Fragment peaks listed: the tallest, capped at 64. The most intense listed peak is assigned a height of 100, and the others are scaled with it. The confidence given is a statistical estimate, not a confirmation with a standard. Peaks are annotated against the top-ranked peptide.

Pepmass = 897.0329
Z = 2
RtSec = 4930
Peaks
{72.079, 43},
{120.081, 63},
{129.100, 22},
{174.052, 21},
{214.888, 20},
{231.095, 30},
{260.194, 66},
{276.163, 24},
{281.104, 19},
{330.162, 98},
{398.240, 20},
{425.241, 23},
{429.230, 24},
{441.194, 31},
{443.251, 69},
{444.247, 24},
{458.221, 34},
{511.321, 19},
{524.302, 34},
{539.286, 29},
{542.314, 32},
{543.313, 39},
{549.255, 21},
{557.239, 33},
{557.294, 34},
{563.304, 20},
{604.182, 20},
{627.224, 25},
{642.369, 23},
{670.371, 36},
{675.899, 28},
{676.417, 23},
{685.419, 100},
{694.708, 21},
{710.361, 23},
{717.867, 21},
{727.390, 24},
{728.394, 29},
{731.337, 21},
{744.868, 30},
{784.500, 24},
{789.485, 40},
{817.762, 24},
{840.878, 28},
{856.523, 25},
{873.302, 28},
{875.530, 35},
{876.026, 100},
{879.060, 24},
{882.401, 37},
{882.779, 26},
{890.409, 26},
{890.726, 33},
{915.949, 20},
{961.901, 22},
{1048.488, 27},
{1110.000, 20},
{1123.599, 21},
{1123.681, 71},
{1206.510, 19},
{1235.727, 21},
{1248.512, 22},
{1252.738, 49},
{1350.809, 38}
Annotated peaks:
260.194 → y_2 +LK
685.419 → y_7
856.523 → y_8 +K[+43.0058]
1123.681 → y_11 +GPL
1350.809 → y_13 +VQ
675.899 → y_13^2
330.162 → b_3 +SEI
443.251 → b_4 +L
542.314 → b_5 +V
670.371 → b_6 +Q
727.390 → b_7 +G
129.100 → y_1-H2O
425.241 → b_4-H2O
524.302 → b_5-H2O
710.361 → b_7-NH3
72.079 → Imm-V
Putative peptide: SEILVQGPLK[+43.0058]GGPTILK, 90%
Modifications: carbamylation on K10
Molecular formula: C81H141N21O24
Monoisotopic mass: 1792.0458 Da
Error: +3.0 ppm
Explained intensity: 35%
Backbone bonds with an ion: 8 of 16
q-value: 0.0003
Order not shown by the fragments: S1-I3, P8-L9, G11-I15, L16-K17

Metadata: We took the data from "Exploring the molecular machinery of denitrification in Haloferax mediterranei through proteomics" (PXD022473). Sample species: Haloferax mediterranei ATCC 33500. Sample conditions: strain: R-4 (ATCC 33500); material: membrane fraction (detergent micelles); genotype: wild type; treatment: anaerobic with 50 mM nitrate (denitrifying); time: 6 days anaerobic incubation; medium: 20% salt water with 0.5% yeast extract; extract: Triton X-100 solubilised membrane proteins; method: reversed-phase peptide LC, positive ESI QTOF, Auto MS/MS. The proteins had been digested by trypsin. The experiment used CID for fragmentation.